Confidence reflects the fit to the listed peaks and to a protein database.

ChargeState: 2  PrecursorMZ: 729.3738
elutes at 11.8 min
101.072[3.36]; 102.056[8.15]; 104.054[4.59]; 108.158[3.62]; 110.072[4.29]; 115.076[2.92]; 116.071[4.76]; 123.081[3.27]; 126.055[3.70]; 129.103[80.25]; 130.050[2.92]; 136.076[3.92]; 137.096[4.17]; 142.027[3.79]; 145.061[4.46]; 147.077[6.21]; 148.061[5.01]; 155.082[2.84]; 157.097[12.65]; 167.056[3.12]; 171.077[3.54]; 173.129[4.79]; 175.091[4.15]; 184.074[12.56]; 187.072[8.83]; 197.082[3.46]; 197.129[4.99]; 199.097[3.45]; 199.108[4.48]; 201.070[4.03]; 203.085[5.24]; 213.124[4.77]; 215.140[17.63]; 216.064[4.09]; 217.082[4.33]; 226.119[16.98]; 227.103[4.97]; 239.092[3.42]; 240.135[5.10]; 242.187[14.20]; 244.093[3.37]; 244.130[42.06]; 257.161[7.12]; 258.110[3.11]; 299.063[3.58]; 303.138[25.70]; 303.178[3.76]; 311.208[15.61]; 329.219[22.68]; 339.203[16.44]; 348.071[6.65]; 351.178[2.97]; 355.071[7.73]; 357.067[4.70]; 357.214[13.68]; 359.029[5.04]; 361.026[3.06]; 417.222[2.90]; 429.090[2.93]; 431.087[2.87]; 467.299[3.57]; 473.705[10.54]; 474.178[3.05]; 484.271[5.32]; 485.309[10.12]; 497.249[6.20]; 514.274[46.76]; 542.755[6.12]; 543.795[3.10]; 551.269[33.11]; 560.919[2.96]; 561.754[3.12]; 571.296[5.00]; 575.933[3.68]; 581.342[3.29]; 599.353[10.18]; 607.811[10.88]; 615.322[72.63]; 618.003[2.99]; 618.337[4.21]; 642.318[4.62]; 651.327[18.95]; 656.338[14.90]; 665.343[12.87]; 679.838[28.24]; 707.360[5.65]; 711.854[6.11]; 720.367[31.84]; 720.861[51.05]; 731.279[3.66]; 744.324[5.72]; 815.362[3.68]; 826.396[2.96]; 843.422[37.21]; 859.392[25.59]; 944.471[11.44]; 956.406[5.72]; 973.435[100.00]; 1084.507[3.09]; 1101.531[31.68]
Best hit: VGSLKNEDTPNRQ (firm, 99%)
Chemical formula: C59H100N20O23
Theoretical neutral mass: 1456.7270 Da
Error: +4.1 ppm
Matched intensity: 72%
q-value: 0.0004
From protein: Secretogranin-2 (Scg2, Q03517)
Protein positions: 571-583
Measured neutral mass: 1456.733 Da
Order not shown by the fragments: E7-D8
Matched peaks:
mz,ion
147.077,y1
303.178,y2
417.222,y3
514.274,y4
615.322,y5
859.392,y7
973.435,y8
1101.531,y9
551.269,y9(2+)
607.811,y10(2+)
651.327,y11(2+)
679.838,y12(2+)
157.097,b2
244.130,b3
357.214,b4
485.309,b5
599.353,b6
843.422,b8
944.471,b9
656.338,b12(2+)
130.050,y1-17
497.249,y4-17
956.406,y8-17
1084.507,y9-17
542.755,y9-17(2+)
642.318,y11-18(2+)
226.119,b3-18
339.203,b4-18
467.299,b5-18
581.342,b6-18
826.396,b8-17
129.103,a2
329.219,a4
720.367,prec-18(2+)
720.861,prec-17(2+)
145.061,int GS
199.108,int TP
217.082,int DT
242.187,int LK
244.093,int NE
101.072,imm Q
102.056,imm E

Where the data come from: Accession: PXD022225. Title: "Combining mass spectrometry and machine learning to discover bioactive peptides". The sample comes from Mus musculus. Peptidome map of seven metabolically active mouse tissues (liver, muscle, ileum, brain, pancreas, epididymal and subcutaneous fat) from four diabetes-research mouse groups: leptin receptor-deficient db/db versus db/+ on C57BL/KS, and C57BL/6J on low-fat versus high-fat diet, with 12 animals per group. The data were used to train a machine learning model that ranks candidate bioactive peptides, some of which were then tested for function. Protease: none. Spectra were acquired by HCD fragmentation.